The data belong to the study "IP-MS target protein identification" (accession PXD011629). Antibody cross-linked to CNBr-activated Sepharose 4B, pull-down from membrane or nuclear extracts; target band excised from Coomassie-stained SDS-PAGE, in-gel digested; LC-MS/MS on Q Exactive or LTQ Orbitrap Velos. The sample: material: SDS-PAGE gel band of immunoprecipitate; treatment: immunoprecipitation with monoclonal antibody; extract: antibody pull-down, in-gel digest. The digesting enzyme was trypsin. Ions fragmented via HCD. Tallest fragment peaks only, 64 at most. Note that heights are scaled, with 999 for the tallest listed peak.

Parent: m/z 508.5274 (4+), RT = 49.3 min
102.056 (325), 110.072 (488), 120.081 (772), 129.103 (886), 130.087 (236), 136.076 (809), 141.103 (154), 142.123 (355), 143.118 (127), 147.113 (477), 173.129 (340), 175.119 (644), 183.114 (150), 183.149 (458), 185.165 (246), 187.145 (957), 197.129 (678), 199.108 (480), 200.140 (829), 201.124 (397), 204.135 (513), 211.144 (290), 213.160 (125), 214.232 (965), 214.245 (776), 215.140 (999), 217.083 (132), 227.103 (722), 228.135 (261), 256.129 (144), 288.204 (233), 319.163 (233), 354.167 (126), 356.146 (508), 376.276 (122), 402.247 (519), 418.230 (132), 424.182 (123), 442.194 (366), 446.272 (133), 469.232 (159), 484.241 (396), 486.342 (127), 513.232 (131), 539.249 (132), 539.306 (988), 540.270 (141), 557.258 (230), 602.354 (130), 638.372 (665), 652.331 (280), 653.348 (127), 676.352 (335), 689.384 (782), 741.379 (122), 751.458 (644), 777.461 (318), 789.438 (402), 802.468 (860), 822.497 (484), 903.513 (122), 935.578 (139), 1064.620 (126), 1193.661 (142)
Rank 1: EDKSPIAPEELALVHNLR
Certainty: near certain, 99%
Runners-up: nothing close
Chemical formula: C89H147N25O29
Calculated monoisotopic mass: 2030.0797 Da
Backbone bonds with an ion: 12 of 17
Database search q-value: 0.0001
Source protein: Small ribosomal subunit protein mS29 (DAP3, P51398)
Species: Homo sapiens
Residues the ladder does not order: E1-P5, I6-A7
Fragment matches:
  102.056 a1
  110.072 Imm-H
  175.119 y1
  217.083 a2
  288.204 y2
  356.146 b3-NH3
  402.247 y3
  442.194 b4-H2O
  469.232 internal-PEEL
  484.241 b9^2+
  539.249 b5-H2O
  539.306 y4
  540.270 internal-PEELA
  557.258 b5
  638.372 y5
  652.331 b6-H2O
  653.348 internal-PEELAL
  741.379 b7
  751.458 y6
  822.497 y7
  935.578 y8
  1064.620 y9
  1193.661 y10
Likely interfering peptide: LTLSALVDGK (2+), giving y1 147.113, y2 204.135, b2 215.140, y3 319.163, y4 418.230, y6 602.354, y7 689.384, y8 802.468, y9 903.513